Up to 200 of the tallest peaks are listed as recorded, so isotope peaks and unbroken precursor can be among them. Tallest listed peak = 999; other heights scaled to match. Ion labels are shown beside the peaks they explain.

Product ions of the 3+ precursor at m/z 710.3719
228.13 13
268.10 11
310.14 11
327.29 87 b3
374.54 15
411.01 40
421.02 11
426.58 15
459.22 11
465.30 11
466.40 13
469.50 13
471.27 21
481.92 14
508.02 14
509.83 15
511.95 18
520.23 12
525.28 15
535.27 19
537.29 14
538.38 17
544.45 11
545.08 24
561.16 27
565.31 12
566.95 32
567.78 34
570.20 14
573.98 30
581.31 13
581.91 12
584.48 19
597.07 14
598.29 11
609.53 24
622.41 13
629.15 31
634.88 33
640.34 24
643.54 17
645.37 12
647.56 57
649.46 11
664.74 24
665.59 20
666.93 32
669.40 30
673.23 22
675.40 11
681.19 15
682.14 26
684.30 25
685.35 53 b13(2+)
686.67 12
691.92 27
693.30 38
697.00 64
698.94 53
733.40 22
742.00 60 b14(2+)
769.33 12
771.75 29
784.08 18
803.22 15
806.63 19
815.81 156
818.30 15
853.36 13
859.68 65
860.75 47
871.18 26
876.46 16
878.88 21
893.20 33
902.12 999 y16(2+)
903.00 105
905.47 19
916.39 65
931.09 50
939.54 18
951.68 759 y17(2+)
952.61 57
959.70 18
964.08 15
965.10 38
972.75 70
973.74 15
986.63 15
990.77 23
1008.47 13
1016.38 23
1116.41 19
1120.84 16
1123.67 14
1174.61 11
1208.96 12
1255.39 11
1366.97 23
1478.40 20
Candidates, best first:
#1 NIVPTFSHLTSDGIWSNIK | 0.99
Explained intensity: 45%
Cleavages seen: 4 of 18
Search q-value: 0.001
Neutral mass: 2128.094 Da
Order taken from the database: N1-I2, P4-G13, W15-K19

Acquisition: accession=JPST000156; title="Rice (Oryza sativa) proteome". This one is from Oryza sativa. Recorded for this sample: material: undifferentiated cultured cells; extract: tryptic digest. The digestion used trypsin. The instrument in this experiment was LTQ Orbitrap. Low-resolution MS/MS; allow 0.5 m/z on fragment masses.